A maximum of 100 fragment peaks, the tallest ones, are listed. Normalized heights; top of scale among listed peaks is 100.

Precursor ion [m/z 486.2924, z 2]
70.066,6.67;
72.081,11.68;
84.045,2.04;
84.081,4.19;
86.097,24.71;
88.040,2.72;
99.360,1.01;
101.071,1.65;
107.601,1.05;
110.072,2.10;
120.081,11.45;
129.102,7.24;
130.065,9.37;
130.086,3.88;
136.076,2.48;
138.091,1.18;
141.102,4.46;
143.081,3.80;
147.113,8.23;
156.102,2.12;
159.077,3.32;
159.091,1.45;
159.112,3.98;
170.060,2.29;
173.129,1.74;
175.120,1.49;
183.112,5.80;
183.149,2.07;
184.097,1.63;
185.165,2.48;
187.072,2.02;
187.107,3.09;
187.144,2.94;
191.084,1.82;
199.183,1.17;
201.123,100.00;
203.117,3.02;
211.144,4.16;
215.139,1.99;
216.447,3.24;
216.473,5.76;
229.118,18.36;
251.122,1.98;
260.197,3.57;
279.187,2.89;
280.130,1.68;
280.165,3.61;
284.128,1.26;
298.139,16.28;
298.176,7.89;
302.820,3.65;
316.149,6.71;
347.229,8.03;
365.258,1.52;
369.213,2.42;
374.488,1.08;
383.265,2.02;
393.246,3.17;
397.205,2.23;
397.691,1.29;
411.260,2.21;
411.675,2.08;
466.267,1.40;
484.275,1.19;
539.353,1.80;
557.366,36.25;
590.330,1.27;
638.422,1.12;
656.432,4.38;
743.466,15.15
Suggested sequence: DLSVPLSIK
Est. probability: 99%
PTMs: none
Elemental formula: C44H78N10O14
Mass error: +0.4 ppm
Cleavages seen: 6 of 8
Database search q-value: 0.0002
Species: Mus musculus
Observed mass: 970.570 Da
Order taken from the database: D1-L2, P5-L6
Peak assignments:
- 70.066: Imm-P
- 72.081: Imm-V
- 84.081: Imm-K-NH3
- 86.097: Imm-L/I
- 88.040: a1
- 129.102: y1-H2O
- 130.086: y1-NH3
- 147.113: y1
- 159.112: internal-SV-CO
- 183.149: internal-PL-CO
- 187.107: internal-SV
- 201.123: a2
- 211.144: internal-PL
- 229.118: b2
- 260.197: y2
- 279.187: y5++
- 280.165: internal-PLS-H2O
- 298.139: b3-H2O
- 298.176: internal-PLS
- 316.149: b3
- 347.229: y3
- 397.205: b4-H2O
- 411.260: internal-PLSI
- 539.353: y5-H2O
- 557.366: y5
- 638.422: y6-H2O
- 656.432: y6
- 743.466: y7

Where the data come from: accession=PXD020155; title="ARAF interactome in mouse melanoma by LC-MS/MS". Source organism: Mus musculus. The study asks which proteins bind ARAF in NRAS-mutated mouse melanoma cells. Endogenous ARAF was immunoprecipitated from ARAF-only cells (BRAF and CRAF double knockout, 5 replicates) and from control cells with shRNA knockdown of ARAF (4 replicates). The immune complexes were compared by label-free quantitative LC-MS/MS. Sample conditions: strain: NRAS-mutated mouse melanoma cells; material: cultured melanoma cells; medium: HAM F-12 with 10% fetal bovine serum; extract: anti-ARAF immunoprecipitation, on-bead tryptic digest. The sample was digested using trypsin. Note that the data were acquired on Q Exactive HF-X with HCD fragmentation.